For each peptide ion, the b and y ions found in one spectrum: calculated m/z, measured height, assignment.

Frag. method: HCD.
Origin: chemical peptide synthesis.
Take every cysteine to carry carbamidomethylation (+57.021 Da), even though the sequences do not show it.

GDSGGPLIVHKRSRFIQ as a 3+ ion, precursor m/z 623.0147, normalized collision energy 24
147.076 65 <y(1)>
173.056 250 <b(2)>
260.088 125 <b(3)>
260.160 13 <y(2)>
317.109 53 <b(4)>
374.131 163 <b(5)>
403.735 10 <y(6) 2+>
467.783 23 <y(7) 2+>
471.183 5 <b(6)>
536.312 95 <y(8) 2+>
584.267 28 <b(7)>
585.846 372 <y(9) 2+>
609.341 6 <b(12) 2+>
642.388 275 <y(10) 2+>
697.352 23 <b(8)>
698.930 103 <y(11) 2+>
747.457 999 <y(12) 2+>
775.968 521 <y(13) 2+>
796.420 22 <b(9)>
804.478 709 <y(14) 2+>
847.994 688 <y(15) 2+>

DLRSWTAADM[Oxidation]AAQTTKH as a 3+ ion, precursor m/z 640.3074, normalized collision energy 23
156.077 999 <y(1)>
229.118 32 <b(2)>
284.172 97 <y(2)>
307.666 55 <y(5) 2+>
343.185 200 <y(6) 2+>
378.704 188 <y(7) 2+>
385.219 223 <y(3)>
415.711 142 <b(7) 2+>
451.230 120 <b(8) 2+>
452.221 554 <y(8) 2+>
486.267 313 <y(4)>
508.743 436 <b(9) 2+>
509.735 392 <y(9) 2+>
545.253 372 <y(10) 2+>
580.772 117 <y(11) 2+>
582.261 726 <b(10) 2+>
614.326 472 <y(5)>
617.780 464 <b(11) 2+>
631.296 78 <y(12) 2+>
653.298 208 <b(12) 2+>
658.331 166 <b(5)>
685.363 700 <y(6)>
717.328 86 <b(13) 2+>
756.400 447 <y(7)>
759.378 313 <b(6)>
767.851 143 <y(14) 2+>
830.416 422 <b(7)>
882.423 97 <b(16) 2+>
901.453 317 <b(8)>
902.444 141 <y(16) 2+>
903.435 120 <y(8)>
1016.480 452 <b(9)>
1018.462 190 <y(9)>
1089.499 75 <y(10)>
1163.515 66 <b(10)>
1234.552 71 <b(11)>
1305.589 58 <b(12)>
1433.648 37 <b(13)>

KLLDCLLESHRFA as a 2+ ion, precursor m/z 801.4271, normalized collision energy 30
242.186 319 <b(2)>
355.270 305 <b(3)>
393.224 350 <y(3)>
470.297 583 <b(4)>
530.283 305 <y(4)>
566.782 159 <y(9) 2+>
617.315 891 <y(5)>
624.296 87 <y(10) 2+>
630.328 98 <b(5)>
680.838 829 <y(11) 2+>
683.369 401 <b(11) 2+>
737.380 331 <y(12) 2+>
743.412 324 <b(6)>
746.358 792 <y(6)>
756.903 398 <b(12) 2+>
856.496 209 <b(7)>
859.442 999 <y(7)>
972.526 439 <y(8)>
985.539 178 <b(8)>
1132.557 945 <y(9)>
1209.630 68 <b(10)>
1247.584 834 <y(10)>
1360.668 665 <y(11)>
1473.752 180 <y(12)>

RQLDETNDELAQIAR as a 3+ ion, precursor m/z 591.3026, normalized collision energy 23
175.119 96 <y(1)>
244.153 33 <y(4) 2+>
246.156 224 <y(2)>
279.672 43 <y(5) 2+>
336.214 91 <y(6) 2+>
359.240 237 <y(3)>
398.251 41 <b(3)>
400.735 32 <y(7) 2+>
486.723 324 <b(8) 2+>
487.299 448 <y(4)>
513.278 89 <b(4)>
515.270 44 <y(9) 2+>
551.244 398 <b(9) 2+>
558.336 999 <y(5)>
607.786 226 <b(10) 2+>
642.321 230 <b(5)>
643.305 145 <b(11) 2+>
671.420 533 <y(6)>
707.334 52 <b(12) 2+>
743.368 176 <b(6)>
744.370 46 <y(13) 2+>
800.462 179 <y(7)>
857.411 145 <b(7)>
915.489 123 <y(8)>
972.438 191 <b(8)>
1101.481 507 <b(9)>

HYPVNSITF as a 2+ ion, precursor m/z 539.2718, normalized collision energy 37
166.086 756 <y(1)>
267.134 769 <y(2)>
301.130 999 <b(2)>
306.150 42 <b(5) 2+>
349.666 61 <b(6) 2+>
456.732 18 <b(8) 2+>
497.251 325 <b(4)>
611.294 326 <b(5)>
698.326 367 <b(6)>
811.410 34 <b(7)>
912.457 7 <b(8)>

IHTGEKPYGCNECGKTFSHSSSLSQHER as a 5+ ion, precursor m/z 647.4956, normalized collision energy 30
175.119 177 <y(1)>
251.150 999 <b(2)>
315.158 72 <y(8) 3+>
352.198 67 <b(3)>
441.220 165 <y(3)>
563.276 107 <y(15) 3+>
584.279 212 <y(10) 2+>
627.795 89 <y(11) 2+>
629.288 85 <b(11) 2+>
656.311 547 <y(5)>
701.329 125 <y(12) 2+>
735.326 95 <b(19) 3+>
751.853 277 <y(13) 2+>
764.337 156 <b(20) 3+>
769.395 119 <y(6)>
769.999 151 <y(20) 3+>
824.354 116 <y(21) 3+>
844.411 115 <y(15) 2+>
856.427 255 <y(7)>
856.705 336 <y(22) 3+>
924.426 198 <y(16) 2+>
943.459 340 <y(8)>
1030.491 259 <y(9)>

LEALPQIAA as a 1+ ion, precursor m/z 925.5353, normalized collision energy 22
274.176 3 <y(3)>
314.171 38 <b(3)>
402.235 3 <y(4)>
427.255 38 <b(4)>
499.287 999 <y(5)>
524.308 14 <b(5)>
612.372 55 <y(6)>
652.366 144 <b(6)>
683.409 32 <y(7)>
765.451 360 <b(7)>
812.451 2 <y(8)>
836.488 190 <b(8)>

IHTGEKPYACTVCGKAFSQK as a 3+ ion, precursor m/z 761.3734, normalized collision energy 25
147.113 82 <y(1)>
251.150 643 <b(2)>
352.198 142 <b(3)>
629.798 54 <b(11) 2+>
643.305 68 <y(11) 2+>
666.357 59 <b(6)>
679.332 92 <b(12) 2+>
759.347 52 <b(13) 2+>
808.882 93 <y(14) 2+>
925.456 220 <y(8)>
926.473 49 <b(8)>
965.961 133 <y(17) 2+>
1016.485 999 <y(18) 2+>
1068.504 81 <b(19) 2+>
1125.572 58 <y(10)>
1744.851 47 <y(15)>

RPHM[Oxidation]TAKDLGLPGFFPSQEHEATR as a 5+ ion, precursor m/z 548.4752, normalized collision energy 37
131.078 13 <b(3) 3+>
175.119 150 <y(1)>
196.114 32 <b(3) 2+>
254.161 553 <b(2)>
269.631 34 <b(4) 2+>
276.167 36 <y(2)>
307.156 77 <y(5) 2+>
347.204 166 <y(3)>
352.169 93 <y(9) 3+>
355.674 28 <b(6) 2+>
356.187 17 <b(9) 3+>
391.220 94 <b(3)>
419.721 26 <b(7) 2+>
435.707 42 <y(7) 2+>
445.240 34 <b(12) 3+>
450.214 35 <y(11) 3+>
476.246 214 <y(4)>
477.235 158 <b(8) 2+>
479.223 312 <y(8) 2+>
501.572 76 <y(13) 3+>
527.749 999 <y(9) 2+>
533.777 41 <b(9) 2+>
538.255 46 <b(4)>
562.287 141 <b(10) 2+>
562.292 141 <b(15) 3+>
601.283 250 <y(10) 2+>
613.305 367 <y(5)>
618.830 110 <b(11) 2+>
674.818 35 <y(11) 2+>
695.867 60 <b(13) 2+>
703.328 47 <y(12) 2+>
710.340 128 <b(6)>
742.348 221 <y(6)>
769.401 42 <b(14) 2+>
838.435 44 <b(7)>
870.406 132 <y(7)>
953.462 45 <b(8)>
957.438 225 <y(8)>
1054.491 393 <y(9)>
1201.560 34 <y(10)>